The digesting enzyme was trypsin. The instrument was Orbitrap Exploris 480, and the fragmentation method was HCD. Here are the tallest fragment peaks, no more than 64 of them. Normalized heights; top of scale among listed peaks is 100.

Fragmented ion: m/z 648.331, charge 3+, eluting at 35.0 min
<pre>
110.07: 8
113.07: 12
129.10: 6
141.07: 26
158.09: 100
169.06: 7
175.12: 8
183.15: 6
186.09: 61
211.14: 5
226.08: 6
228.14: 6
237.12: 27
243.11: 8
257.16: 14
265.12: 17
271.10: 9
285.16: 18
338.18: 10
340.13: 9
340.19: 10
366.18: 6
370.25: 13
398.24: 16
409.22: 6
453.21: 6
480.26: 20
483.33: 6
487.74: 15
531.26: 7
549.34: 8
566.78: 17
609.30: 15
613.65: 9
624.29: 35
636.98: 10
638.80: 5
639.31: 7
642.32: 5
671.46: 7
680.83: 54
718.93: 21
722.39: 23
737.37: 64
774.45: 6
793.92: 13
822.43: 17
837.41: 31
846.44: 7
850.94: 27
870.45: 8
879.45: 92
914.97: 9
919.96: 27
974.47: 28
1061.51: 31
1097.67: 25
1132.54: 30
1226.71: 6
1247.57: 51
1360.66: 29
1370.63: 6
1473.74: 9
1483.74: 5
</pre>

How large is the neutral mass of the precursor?
(m/z − 1.00728) × 3 = 1941.971 Da.

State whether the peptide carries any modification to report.
No, none.

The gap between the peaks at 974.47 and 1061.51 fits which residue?
The two peaks differ by 87.04; this matches serine (S), residue mass 87.03.

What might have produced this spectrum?
NAGGGLLLDASHDLEAAYR, secure

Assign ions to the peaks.
imm(H) 110.07; a2 158.09; b2-NH3 169.06; y1 175.12; b2 186.09; b3-NH3 226.08; internal GGL 228.14; b3 243.11; internal GGGL 285.16; y2 338.18; b5-NH3 340.13; internal HDL 366.18; y3 409.22; b6-NH3 453.21; y4 480.26; y8^2 487.74; y9^2 531.26; y10^2 566.78; y5 609.30; y11^2 624.29; precursor-H2O^3 642.32; y12^2 680.83; y6 722.39; y13^2 737.37; y14^2 793.92; y15^2 822.43; y7 837.41; y16^2 850.94; y17-H2O^2 870.45; y17^2 879.45; y18^2 914.97; y8 974.47; y9 1061.51; y10 1132.54; y11 1247.57; y12 1360.66; y13 1473.74

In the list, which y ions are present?
y1, y2, y3, y4, y5, y6, y7, y8, y9, y10, y11, y12, y13, y14, y15, y16, y17 and y18.

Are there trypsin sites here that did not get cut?
No missed sites.